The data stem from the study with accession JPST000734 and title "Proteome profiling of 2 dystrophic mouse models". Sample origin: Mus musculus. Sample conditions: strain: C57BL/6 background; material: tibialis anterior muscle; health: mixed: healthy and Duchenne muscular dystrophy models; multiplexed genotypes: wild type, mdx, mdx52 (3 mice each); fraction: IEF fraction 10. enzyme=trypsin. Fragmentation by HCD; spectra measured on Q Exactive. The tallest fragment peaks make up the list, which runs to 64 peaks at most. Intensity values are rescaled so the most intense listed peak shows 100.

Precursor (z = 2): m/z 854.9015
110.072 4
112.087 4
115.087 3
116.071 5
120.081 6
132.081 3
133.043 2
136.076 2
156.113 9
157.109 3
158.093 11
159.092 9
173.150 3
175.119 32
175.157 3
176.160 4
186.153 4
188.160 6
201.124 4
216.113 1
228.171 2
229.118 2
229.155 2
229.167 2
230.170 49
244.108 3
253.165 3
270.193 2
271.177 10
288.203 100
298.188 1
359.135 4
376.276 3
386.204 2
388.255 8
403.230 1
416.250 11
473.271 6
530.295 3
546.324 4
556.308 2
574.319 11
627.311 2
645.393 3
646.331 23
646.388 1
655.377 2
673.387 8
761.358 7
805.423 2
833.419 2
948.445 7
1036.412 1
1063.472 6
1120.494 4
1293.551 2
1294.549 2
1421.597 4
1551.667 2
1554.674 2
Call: (+229.16)-WGTVC(+57.02)DDGWDLR 0.99
Calculated monoisotopic mass: 1707.7878 Da; Mass error: +0.4 ppm; Matched intensity: 83%; Cleavages seen: 11 of 11; Observed mass: 1707.788 Da; Stretches of unproven order: none
Peak labels: 112.087 (imm R-NH3), 133.043 (imm C(cam)), 157.109 (y1-H2O+), 158.093 (y1-NH3+), 159.092 (imm W), 175.119 (y1+), 201.124 (internal TV), 216.113 (internal GW-CO), 229.118 (internal DL), 230.170 (cleaved tag), 244.108 (internal GW), 270.193 (y2-H2O+), 271.177 (y2-NH3+), 288.203 (y2+), 359.135 (internal DGW), 386.204 (y3-NH3+), 388.255 (a1+), 403.230 (y3+), 416.250 (b1+), 473.271 (b2+), 546.324 (a3+), 556.308 (b3-H2O+), 574.319 (b3+), 645.393 (a4+), 646.331 (y5+), 655.377 (b4-H2O+), 673.387 (b4+), 761.358 (y6+), 805.423 (a5+), 833.419 (b5+), 948.445 (b6+), 1036.412 (y8+), 1063.472 (b7+), 1120.494 (b8+), 1293.551 (y11+), 1294.549 (y11+ isotope), 1421.597 (b10+)